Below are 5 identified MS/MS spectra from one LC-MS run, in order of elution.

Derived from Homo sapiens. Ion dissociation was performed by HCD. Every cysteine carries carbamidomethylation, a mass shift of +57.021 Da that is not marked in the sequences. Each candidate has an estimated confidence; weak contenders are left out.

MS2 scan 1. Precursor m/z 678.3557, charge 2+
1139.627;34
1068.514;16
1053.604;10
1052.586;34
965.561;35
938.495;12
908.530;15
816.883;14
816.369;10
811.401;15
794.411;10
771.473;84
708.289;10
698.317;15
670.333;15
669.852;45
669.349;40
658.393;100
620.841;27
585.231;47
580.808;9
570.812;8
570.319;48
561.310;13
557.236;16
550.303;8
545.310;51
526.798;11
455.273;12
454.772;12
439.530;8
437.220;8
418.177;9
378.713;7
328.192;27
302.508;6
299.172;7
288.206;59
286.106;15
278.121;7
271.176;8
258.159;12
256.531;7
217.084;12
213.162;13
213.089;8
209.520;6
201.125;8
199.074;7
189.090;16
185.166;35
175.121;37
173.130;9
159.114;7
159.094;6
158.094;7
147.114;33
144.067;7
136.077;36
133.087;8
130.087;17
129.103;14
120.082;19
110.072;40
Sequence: DTSSGHLIQELR
Match probability: 99%
Peak identities: 175.121 is y1, 288.206 is y2, 545.310 is y4, 658.393 is y5, 771.473 is y6, 908.530 is y7, 454.772 is y7^2, 965.561 is y8, 1052.586 is y9, 526.798 is y9^2, 1139.627 is y10, 570.319 is y10^2, 620.841 is y11^2, 217.084 is b2, 585.231 is b6, 698.317 is b7, 811.401 is b8, 1068.514 is b10, 158.094 is y1-NH3, 271.176 is y2-NH3, 561.310 is y10-H2O^2, 199.074 is b2-H2O, 286.106 is b3-H2O, 189.090 is a2, 557.236 is a6, 669.349 is precursor-H2O^2, 110.072 is imm. H, 455.273 is y7^2 isotope, 669.852 is precursor-H2O^2 isotope

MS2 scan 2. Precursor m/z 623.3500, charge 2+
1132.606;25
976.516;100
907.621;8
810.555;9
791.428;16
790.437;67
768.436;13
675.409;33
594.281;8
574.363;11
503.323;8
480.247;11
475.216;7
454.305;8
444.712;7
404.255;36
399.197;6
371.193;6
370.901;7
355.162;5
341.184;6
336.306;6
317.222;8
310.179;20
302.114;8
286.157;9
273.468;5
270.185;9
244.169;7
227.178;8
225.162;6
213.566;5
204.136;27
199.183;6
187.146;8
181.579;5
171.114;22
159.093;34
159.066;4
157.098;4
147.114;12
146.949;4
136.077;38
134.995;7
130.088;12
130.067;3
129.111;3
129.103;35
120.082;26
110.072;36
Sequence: LGVWDTAVSLGK
Match probability: 99%
Peak identities: 147.114 is y1, 204.136 is y2, 317.222 is y3, 404.255 is y4, 503.323 is y5, 574.363 is y6, 675.409 is y7, 790.437 is y8, 976.516 is y9, 1132.606 is y11, 171.114 is b2, 270.185 is b3, 129.103 is y1-H2O, 130.088 is y1-NH3, 480.247 is y9-NH3^2, 157.098 is internal GV, 286.157 is internal VW, 302.114 is internal WD, 159.093 is imm. W

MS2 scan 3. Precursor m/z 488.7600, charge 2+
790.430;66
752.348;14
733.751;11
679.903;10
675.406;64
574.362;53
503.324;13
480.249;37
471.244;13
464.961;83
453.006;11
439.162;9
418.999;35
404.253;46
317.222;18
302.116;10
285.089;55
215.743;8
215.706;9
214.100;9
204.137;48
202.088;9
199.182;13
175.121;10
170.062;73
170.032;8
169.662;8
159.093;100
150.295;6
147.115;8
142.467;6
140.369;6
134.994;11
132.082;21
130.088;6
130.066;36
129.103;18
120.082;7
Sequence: WDTAVSLGK
Match probability: 90%
Peak identities: 147.115 is y1, 204.137 is y2, 317.222 is y3, 404.253 is y4, 503.324 is y5, 574.362 is y6, 675.406 is y7, 790.430 is y8, 302.116 is b2, 129.103 is y1-H2O, 130.088 is y1-NH3, 480.249 is precursor-NH3^2, 159.093 is imm. W

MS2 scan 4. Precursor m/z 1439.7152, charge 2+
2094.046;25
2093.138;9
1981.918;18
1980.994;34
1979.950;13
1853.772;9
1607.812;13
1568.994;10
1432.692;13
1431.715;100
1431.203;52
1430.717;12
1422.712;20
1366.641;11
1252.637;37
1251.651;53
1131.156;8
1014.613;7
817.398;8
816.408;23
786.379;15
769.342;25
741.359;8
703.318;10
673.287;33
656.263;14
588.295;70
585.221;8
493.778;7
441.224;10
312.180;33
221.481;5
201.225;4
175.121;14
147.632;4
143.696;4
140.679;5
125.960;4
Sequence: NASAEEAIIGTDVLQDHNAILDFEHR
Match probability: 90%
Peak identities: 175.121 is y1, 312.180 is y2, 441.224 is y3, 588.295 is y4, 703.318 is y5, 816.408 is y6, 1251.651 is y10, 1366.641 is y11, 1607.812 is y13, 1979.950 is y17, 673.287 is b7, 786.379 is b8, 585.221 is b6-NH3, 656.263 is b7-NH3, 769.342 is b8-NH3, 1430.717 is precursor-H2O^2, 1431.203 is precursor-NH3^2, 1431.715 is precursor-NH3^2 isotope

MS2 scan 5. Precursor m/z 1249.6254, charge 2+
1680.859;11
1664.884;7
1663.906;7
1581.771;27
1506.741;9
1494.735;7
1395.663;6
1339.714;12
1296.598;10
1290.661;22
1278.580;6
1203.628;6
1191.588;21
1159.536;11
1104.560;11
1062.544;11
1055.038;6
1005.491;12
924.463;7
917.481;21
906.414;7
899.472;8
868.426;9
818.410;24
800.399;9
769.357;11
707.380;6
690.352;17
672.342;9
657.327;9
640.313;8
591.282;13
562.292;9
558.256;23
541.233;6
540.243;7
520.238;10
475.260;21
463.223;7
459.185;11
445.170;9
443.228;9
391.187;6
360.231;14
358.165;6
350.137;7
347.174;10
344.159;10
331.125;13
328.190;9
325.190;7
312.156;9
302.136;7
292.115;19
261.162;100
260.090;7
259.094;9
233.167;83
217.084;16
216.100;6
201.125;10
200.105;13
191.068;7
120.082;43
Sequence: FLVDSGAQVSVVHPNLWEEVTDG
Match probability: 99%
Peak identities: 191.068 is y2, 292.115 is y3, 391.187 is y4, 1159.536 is y10, 1296.598 is y11, 1395.663 is y12, 1494.735 is y13, 1581.771 is y14, 261.162 is b2, 360.231 is b3, 475.260 is b4, 562.292 is b5, 690.352 is b7, 818.410 is b8, 917.481 is b9, 1339.714 is b13, 1663.906 is b16, 1278.580 is y11-H2O, 672.342 is b7-H2O, 800.399 is b8-H2O, 899.472 is b9-H2O, 233.167 is a2, 200.105 is internal AQ, 201.125 is internal VT, 216.100 is internal SGA, 217.084 is internal TD, 259.094 is internal EE, 260.090 is internal DSG, 302.136 is internal VDS, 325.190 is internal PNL, 328.190 is internal LVD, 331.125 is internal DSGA, 344.159 is internal SGAQ, 358.165 is internal EEV, 558.256 is internal LWEE, 640.313 is internal PNLWE, 769.357 is internal PNLWEE, 120.082 is imm. F